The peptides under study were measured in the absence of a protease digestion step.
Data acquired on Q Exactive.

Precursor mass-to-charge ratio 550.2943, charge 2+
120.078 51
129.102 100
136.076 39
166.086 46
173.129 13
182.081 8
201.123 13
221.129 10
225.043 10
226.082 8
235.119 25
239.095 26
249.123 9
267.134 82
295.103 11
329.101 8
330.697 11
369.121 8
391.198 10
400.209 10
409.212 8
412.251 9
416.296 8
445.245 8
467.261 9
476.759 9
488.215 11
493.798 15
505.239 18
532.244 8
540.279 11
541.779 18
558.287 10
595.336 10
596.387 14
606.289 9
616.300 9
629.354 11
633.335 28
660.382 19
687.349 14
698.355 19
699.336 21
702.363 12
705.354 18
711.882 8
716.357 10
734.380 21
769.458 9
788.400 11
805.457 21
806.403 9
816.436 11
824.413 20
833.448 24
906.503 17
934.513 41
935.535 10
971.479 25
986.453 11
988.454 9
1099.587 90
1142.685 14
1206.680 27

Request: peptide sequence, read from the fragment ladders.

Precursor neutral mass is 1098.574 Da (m/z 550.2943, charge state 2+).

y ions in order from the C-terminus, measured from water plus a proton (19.018):
y1 166.086: +147.068 = F
y2 267.134: +101.048 = T
y 595.336: +328.202 = residues not identified by this step
y 824.413: +229.077 = a gap that could be D + N
y 971.479: +147.066 = F
Gap between the last y ion and the whole peptide (MH+): 128.10 = K

Series: b; read from: N-terminus; start: a proton (1.007):
b 391.198: +390.191 = residues not identified by this step
b 505.239: +114.041 = N
b 633.335: +128.096 = K
b 734.380: +101.045 = T
b 833.448: +99.068 = V
Mass difference, last b ion to MH+ minus H2O: 248.12 = a gap that could be F + T

Given the precursor mass, the b ion at 391.198 and the y ion at 824.413 break bonds that are 115.02 apart: D

Peptide: KFDNKTVTF | calculated mass: 1098.571 Da.

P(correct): 99%
Peak identities:
- immonium F, 120.078
- y1, 166.086
- y2-H2O, 249.123
- y2, 267.134
- b3, 391.198
- b4-NH3, 488.215
- b4, 505.239
- precursor-NH3²⁺, 541.779
- y5, 595.336
- b5-NH3, 616.300
- b5, 633.335
- b6, 734.380
- a7, 805.457
- y7-H2O, 806.403
- y7, 824.413
- b7, 833.448
- y8, 971.479